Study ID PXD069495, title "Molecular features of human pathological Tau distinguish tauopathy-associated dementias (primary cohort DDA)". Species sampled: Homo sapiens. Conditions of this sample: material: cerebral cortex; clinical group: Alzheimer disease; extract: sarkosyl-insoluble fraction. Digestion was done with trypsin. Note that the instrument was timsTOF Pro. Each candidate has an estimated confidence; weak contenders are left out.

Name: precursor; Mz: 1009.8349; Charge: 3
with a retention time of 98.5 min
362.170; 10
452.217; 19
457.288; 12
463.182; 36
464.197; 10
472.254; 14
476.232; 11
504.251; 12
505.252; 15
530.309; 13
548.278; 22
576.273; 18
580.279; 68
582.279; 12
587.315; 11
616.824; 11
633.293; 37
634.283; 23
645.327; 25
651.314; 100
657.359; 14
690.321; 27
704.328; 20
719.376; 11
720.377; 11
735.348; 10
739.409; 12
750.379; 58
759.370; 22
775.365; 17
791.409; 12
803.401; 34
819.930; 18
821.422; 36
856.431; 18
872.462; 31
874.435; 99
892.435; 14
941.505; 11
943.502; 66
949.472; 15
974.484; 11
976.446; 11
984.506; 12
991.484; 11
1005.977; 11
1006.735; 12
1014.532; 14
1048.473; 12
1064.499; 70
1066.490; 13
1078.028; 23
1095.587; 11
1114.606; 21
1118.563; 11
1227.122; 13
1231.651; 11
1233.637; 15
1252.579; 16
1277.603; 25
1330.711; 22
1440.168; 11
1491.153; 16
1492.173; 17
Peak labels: {"y4": 452.217, "y6 +GA": 580.279, "y7 +A": 651.314, "y8 +V": 750.379, "y9 +A": 821.422, "y10 +Q": 949.472, "y11 +D": 1064.499, "y12²⁺ +V": 582.279, "y13 +N": 1277.603, "b4": 463.182, "b5 +L": 576.273, "b6 +G": 633.293, "b7 +G": 690.321, "b8 +L": 803.401, "b9 +A": 874.435, "b11 +PF": 1118.563, "b12 +I": 1231.651, "b13 +V": 1330.711, "y5-H2O": 505.252, "y7-CH4SO": 587.315, "y7-NH3": 634.283, "b9-H2O": 856.431, "a5": 548.278, "internal VFD": 362.170, "internal PFIVFD": 719.376}
ID: VSM[+15.9949]ELGGLAPFIVFDSANVDQAVAGAM[+15.9949]ASK - 0.99
Elemental formula: C132H211N33O44S2 | Precursor error: +3.3 ppm | Share of listed intensity explained: 57% | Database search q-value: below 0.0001 | Precursor neutral mass: 3026.483 Da